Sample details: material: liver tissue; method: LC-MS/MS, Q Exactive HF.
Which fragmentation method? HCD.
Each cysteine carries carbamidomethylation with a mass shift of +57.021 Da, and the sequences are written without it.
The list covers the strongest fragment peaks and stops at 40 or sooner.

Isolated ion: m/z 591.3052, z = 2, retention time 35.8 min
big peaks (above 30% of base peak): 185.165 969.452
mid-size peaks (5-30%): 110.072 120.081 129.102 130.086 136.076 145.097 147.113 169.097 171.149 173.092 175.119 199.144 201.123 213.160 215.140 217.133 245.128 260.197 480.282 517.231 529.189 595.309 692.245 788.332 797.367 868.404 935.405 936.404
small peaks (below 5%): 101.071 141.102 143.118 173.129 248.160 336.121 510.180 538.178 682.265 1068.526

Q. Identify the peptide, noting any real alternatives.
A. LVTASDDGYIK, 0.99

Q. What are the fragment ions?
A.
ion	m/z
y1-H2O	129.102
y1-NH3	130.086
immonium Y	136.076
TA-CO internal	145.097
y1	147.113
TA internal	173.092
VT-CO internal	173.129
a2	185.165
VT internal	201.123
b2	213.160
y2	260.197
DGY internal	336.121
y4	480.282
y5	595.309
y7	797.367
y8	868.404
y9	969.452
y10	1068.526

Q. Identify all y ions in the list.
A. y1, y2, y4, y5, y7, y8, y9 and y10.